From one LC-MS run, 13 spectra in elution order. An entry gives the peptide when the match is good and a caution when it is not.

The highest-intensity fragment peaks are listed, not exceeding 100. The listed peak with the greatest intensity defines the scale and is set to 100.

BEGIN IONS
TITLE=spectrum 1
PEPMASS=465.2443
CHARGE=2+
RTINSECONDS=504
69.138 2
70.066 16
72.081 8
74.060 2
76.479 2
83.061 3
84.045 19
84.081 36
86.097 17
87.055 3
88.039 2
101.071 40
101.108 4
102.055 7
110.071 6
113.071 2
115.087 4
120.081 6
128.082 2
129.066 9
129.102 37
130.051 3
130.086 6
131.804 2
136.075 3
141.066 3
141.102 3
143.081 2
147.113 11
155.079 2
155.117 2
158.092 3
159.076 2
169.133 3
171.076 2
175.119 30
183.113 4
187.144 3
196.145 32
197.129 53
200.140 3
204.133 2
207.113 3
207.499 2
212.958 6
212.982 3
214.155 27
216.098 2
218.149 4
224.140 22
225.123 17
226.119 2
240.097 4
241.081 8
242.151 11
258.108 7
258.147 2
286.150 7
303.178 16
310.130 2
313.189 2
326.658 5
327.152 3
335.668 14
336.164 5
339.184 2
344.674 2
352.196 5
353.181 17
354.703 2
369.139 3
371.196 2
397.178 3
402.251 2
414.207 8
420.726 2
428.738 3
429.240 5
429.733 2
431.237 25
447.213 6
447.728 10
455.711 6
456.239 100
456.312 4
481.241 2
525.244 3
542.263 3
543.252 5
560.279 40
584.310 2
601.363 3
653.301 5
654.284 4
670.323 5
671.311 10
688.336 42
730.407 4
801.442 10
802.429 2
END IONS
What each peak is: [(84.045, "imm E-H2O"), (86.097, "imm L/I"), (101.071, "a1"), (102.055, "imm E"), (158.092, "y1-NH3"), (175.119, "y1"), (214.155, "a2"), (224.140, "b2-H2O"), (225.123, "b2-NH3"), (240.097, "internal QE-H2O"), (242.151, "b2"), (258.108, "internal QE"), (286.150, "y2-NH3"), (303.178, "y2"), (335.668, "y5-H2O²⁺"), (344.674, "y5²⁺"), (352.196, "b3-H2O"), (353.181, "b3-NH3"), (371.196, "internal LQE"), (414.207, "y3-NH3"), (431.237, "y3"), (456.239, "precursor-H2O²⁺"), (481.241, "b4-H2O"), (542.263, "y4-H2O"), (543.252, "y4-NH3"), (560.279, "y4"), (670.323, "y5-H2O"), (671.311, "y5-NH3"), (688.336, "y5")]
Putative peptide: QLQEQQR, very likely
Formula: C37H64N14O14
Calculated mass: 928.4726 Da
Matched intensity: 55%
Residues the ladder does not order: Q1-L2

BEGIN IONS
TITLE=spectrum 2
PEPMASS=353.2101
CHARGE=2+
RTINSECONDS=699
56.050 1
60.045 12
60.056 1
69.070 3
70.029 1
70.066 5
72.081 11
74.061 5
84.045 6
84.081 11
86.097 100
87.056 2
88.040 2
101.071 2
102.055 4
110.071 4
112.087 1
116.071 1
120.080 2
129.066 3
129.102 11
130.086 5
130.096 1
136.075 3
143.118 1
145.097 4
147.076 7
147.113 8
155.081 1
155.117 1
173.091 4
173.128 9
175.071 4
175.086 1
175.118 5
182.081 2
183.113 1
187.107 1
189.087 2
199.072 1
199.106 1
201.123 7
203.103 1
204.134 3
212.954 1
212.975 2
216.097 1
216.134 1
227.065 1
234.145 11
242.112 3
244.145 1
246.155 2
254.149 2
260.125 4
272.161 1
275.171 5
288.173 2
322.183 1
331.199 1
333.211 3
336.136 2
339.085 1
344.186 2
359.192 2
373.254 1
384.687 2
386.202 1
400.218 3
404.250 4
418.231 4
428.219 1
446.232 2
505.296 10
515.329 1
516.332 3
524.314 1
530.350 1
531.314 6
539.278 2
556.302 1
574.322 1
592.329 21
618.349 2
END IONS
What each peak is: [(60.045, "imm S"), (72.081, "imm V"), (74.061, "imm T"), (84.081, "imm K-NH3"), (86.097, "imm L/I"), (129.102, "y1-H2O"), (130.086, "y1-NH3"), (145.097, "internal TA-CO"), (147.113, "y1"), (155.081, "internal TA-H2O"), (173.091, "internal TA"), (173.128, "a2"), (183.113, "b2-H2O"), (187.107, "internal VS"), (189.087, "internal ST"), (201.123, "b2"), (216.134, "y2-H2O"), (234.145, "y2"), (242.112, "internal STA-H2O"), (244.145, "y5-H2O²⁺"), (254.149, "internal TAV-H2O"), (260.125, "internal STA"), (272.161, "internal TAV"), (333.211, "y3"), (359.192, "internal STAV"), (404.250, "y4"), (505.296, "y5"), (574.322, "y6-H2O"), (592.329, "y6")]
Putative peptide: ISTAVSK, very likely
Formula: C30H56N8O11
Calculated mass: 704.4069 Da
Matched intensity: 67%
Residues the ladder does not order: none

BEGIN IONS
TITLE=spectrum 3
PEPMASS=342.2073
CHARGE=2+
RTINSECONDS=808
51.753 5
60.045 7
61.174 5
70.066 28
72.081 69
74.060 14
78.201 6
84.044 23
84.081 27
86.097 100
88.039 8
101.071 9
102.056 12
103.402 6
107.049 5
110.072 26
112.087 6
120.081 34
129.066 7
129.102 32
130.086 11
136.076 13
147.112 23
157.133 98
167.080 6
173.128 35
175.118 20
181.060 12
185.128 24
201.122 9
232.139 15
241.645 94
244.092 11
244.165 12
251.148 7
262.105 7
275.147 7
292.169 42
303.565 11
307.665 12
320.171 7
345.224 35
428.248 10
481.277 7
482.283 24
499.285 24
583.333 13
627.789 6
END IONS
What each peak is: [(60.045, "imm S"), (70.066, "imm P"), (84.081, "imm K-NH3"), (86.097, "imm L/I"), (129.102, "y1-H2O"), (130.086, "y1-NH3"), (147.112, "y1"), (157.133, "a2"), (185.128, "b2"), (244.165, "y2"), (428.248, "y4"), (481.277, "y5-H2O"), (499.285, "y5")]
Putative peptide: ALASPPK, likely

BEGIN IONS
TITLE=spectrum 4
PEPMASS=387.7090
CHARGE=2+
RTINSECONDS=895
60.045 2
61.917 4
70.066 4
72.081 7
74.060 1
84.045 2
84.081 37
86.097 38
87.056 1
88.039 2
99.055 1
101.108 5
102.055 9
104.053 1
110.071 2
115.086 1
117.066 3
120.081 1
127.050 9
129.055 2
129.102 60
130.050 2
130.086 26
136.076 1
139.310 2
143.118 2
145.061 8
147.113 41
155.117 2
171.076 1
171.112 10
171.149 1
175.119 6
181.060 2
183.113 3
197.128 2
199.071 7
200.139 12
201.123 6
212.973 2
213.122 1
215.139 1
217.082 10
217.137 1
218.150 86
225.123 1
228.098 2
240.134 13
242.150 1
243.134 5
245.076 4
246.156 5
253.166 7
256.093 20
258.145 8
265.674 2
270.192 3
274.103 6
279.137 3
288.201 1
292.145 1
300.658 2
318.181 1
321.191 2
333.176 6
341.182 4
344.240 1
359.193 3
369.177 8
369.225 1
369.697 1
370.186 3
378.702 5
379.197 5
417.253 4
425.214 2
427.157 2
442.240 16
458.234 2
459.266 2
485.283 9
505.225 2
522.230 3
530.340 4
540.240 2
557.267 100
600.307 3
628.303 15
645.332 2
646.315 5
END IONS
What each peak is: -
Putative peptide: unidentified

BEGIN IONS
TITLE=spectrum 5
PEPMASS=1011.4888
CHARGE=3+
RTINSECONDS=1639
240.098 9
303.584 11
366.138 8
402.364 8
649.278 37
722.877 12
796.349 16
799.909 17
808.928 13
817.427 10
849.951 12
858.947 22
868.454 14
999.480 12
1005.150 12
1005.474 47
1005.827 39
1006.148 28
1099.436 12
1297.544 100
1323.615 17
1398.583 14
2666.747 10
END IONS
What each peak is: -
Putative peptide: no confident match

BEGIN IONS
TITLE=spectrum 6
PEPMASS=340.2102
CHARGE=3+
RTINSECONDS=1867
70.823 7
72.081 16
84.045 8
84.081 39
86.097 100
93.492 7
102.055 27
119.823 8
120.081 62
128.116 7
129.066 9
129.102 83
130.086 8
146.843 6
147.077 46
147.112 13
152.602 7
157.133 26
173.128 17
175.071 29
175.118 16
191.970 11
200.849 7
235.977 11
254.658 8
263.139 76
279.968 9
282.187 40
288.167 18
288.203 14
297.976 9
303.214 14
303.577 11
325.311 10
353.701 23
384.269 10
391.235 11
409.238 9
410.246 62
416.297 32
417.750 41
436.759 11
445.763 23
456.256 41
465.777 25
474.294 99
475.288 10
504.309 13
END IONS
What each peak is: [(84.081, "imm K-NH3"), (86.097, "imm L/I"), (120.081, "imm F"), (129.102, "y1-H2O"), (130.086, "y1-NH3"), (147.112, "y1"), (157.133, "a2"), (282.187, "y4²⁺"), (303.214, "y2"), (409.238, "y6-NH3²⁺"), (416.297, "y3"), (417.750, "y6²⁺"), (436.759, "b7²⁺"), (456.256, "b4"), (465.777, "y7-NH3²⁺"), (474.294, "y7²⁺")]
Putative peptide: ALRDFLRK, very likely
Formula: C46H79N15O11
Calculated mass: 1017.6083 Da
Matched intensity: 54%
Residues the ladder does not order: R3-D4

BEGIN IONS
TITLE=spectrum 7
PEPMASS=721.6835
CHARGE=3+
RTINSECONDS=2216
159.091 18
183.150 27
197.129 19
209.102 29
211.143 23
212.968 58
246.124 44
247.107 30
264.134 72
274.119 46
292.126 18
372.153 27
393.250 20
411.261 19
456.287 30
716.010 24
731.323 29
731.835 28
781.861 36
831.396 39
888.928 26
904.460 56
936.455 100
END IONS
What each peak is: [(211.143, "internal PL"), (264.134, "a2"), (274.119, "b2-H2O"), (292.126, "b2"), (372.153, "b3-NH3"), (716.010, "precursor-NH3³⁺"), (731.323, "y12²⁺"), (781.861, "y13²⁺"), (831.396, "y14²⁺"), (904.460, "y16-CH4SO²⁺"), (936.455, "y16²⁺")]
Putative peptide: QYPLVTPNEERNVM[+15.9949]EEAK, toss-up

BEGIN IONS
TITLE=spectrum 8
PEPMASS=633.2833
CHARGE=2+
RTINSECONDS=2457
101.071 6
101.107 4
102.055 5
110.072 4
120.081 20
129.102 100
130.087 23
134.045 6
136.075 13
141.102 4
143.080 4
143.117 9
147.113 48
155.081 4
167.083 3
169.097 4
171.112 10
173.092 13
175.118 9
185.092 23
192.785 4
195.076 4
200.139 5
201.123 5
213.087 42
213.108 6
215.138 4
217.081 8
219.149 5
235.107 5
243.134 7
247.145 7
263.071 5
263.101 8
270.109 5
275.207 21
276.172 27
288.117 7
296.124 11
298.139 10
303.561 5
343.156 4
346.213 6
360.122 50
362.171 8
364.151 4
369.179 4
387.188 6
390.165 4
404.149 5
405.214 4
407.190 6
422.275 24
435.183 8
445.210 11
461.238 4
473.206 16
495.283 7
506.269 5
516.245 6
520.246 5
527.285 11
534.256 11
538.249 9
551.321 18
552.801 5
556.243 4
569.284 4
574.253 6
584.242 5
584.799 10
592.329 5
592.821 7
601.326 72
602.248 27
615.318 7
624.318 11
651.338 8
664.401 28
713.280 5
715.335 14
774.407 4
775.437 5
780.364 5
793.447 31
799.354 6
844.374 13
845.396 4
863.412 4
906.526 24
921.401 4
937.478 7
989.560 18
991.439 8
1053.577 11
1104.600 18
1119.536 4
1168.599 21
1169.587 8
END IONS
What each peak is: -
Putative peptide: unknown

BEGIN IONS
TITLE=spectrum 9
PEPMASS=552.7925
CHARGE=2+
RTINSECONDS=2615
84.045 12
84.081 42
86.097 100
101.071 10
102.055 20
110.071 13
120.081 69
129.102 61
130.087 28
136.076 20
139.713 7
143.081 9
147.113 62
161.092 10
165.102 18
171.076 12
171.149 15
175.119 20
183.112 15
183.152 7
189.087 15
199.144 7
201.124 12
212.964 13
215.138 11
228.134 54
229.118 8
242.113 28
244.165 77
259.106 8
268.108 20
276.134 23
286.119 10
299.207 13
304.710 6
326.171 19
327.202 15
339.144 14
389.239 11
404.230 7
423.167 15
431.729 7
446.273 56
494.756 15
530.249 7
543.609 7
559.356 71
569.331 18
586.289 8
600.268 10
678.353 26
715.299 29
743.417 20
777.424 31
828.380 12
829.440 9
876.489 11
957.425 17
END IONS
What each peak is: [(84.045, "imm Q-NH3"), (84.081, "imm K-NH3"), (86.097, "imm L/I"), (101.071, "imm Q"), (120.081, "imm F"), (129.102, "y1-H2O"), (130.087, "y1-NH3"), (147.113, "y1"), (244.165, "y2"), (259.106, "b2-NH3"), (276.134, "b2"), (326.171, "internal PLD"), (423.167, "b3"), (569.331, "y5"), (829.440, "y7")]
Putative peptide: FQM[+15.9949]IPLDPK, likely
Likely co-fragmented peptide: GAVVVGNVGFGK, 2+, precursor 552.31. Ions: b3 228.134, b4 327.202, y7 678.353, y8 777.424, y9 876.489

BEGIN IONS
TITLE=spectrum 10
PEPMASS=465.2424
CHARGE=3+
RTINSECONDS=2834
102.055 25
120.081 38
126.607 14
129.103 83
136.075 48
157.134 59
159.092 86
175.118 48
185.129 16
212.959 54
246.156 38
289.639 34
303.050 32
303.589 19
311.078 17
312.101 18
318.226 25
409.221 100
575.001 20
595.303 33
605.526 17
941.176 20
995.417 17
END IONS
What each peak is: [(102.055, "imm E"), (136.075, "imm Y"), (157.134, "a2"), (159.092, "imm W"), (175.118, "y1"), (185.129, "b2"), (246.156, "y2"), (289.639, "y4-NH3²⁺"), (409.221, "y3"), (595.303, "y4")]
Putative peptide: AIKELDEWYAR, very likely
Formula: C64H96N16O19
Calculated mass: 1392.7038 Da
Matched intensity: 57%
Residues the ladder does not order: A1-I2, K3-E7

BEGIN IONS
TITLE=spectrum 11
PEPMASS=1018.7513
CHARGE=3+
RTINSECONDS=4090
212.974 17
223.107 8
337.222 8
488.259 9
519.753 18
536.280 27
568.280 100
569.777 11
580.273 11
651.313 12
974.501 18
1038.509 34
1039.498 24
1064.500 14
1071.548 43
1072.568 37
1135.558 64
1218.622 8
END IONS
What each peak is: -
Putative peptide: no reliable match

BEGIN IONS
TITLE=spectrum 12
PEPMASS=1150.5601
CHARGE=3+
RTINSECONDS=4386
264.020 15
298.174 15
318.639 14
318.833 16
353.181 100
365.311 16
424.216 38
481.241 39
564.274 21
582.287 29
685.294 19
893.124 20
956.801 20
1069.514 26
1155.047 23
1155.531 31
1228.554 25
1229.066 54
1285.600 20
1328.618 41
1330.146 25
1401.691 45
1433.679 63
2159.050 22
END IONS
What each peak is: -
Putative peptide: not identified

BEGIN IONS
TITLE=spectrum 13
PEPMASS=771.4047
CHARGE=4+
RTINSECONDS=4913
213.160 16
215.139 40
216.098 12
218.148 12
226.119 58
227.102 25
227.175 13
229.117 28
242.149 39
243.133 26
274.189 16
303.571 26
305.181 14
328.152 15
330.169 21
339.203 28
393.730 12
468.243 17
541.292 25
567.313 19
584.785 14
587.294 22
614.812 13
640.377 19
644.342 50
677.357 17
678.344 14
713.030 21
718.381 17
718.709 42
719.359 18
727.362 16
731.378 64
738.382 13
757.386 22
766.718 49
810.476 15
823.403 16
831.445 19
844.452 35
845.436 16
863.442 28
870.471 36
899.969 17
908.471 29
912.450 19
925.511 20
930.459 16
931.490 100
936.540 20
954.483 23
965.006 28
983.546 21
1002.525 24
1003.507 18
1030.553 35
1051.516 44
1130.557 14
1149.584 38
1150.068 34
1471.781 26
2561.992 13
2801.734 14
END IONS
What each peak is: -
Putative peptide: unidentified

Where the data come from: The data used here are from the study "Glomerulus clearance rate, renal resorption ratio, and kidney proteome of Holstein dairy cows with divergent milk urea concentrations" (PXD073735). Sample: Bos taurus. Conditions of this sample: strain: German Holstein; material: kidney cortex and medulla; medium: total mixed ration, 15% crude protein. Enzymatic digestion was performed using trypsin. The data come from Q Exactive HF.